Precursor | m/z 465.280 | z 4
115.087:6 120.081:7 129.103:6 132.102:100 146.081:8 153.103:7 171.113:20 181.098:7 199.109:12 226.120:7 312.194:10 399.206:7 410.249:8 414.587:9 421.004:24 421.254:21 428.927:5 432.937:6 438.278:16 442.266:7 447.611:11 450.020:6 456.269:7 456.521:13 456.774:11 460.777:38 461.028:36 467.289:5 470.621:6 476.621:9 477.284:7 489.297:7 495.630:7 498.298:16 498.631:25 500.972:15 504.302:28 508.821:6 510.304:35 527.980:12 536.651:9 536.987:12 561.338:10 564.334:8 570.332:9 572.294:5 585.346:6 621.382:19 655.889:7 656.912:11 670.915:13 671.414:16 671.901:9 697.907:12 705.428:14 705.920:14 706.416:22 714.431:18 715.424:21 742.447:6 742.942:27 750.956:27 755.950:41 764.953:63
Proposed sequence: IVRYTRKVPQVSTPTL 90%
Monoisotopic mass: 1857.0836 Da | Intensity explained: 53% | Backbone bonds with an ion: 6 of 15 | From protein: Albumin (ALB, P02769) | Location: 431-446 | Protein's organism: Bos taurus | Order not shown by the fragments: I1-V8, P9-Q10, P14-T15
Labelled peaks:
132.102: y1
764.953: b13 2+
755.950: b13-H2O 2+
460.777: p-H2O 4+
461.028: p-NH3 4+
510.304: b13 3+
706.416: b12-NH3 2+ 13C
171.113: TP-CO internal
621.382: b10 2+
714.431: b12 2+
671.414: b11 2+ 13C
705.920: b12-NH3 2+
705.428: b12-H2O 2+
670.915: b11 2+
199.109: TP internal
447.611: b11 3+
312.194: y3-H2O
476.621: b12 3+
414.587: b10 3+
181.098: TP-H2O internal
226.120: PQ internal
508.821: b8 2+

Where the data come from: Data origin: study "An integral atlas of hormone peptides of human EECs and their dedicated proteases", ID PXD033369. The sample was prepared from Homo sapiens. Human ileum-derived organoids with doxycycline-inducible NEUROG3 were differentiated into enteroendocrine cells to study prohormone processing. CRISPR-Cas9 knockouts of hormone-processing proteases (PCSK1, PCSK2, PCSK1/PCSK2, CPE, CPB1 and others) were compared with parental and wild-type sibling clones by peptidomics of intracellular lysates and stimulated secretomes, in technical triplicates. Sample conditions: genotype: wild type. No protease was used to prepare these peptides. The data come from Orbitrap Exploris 480.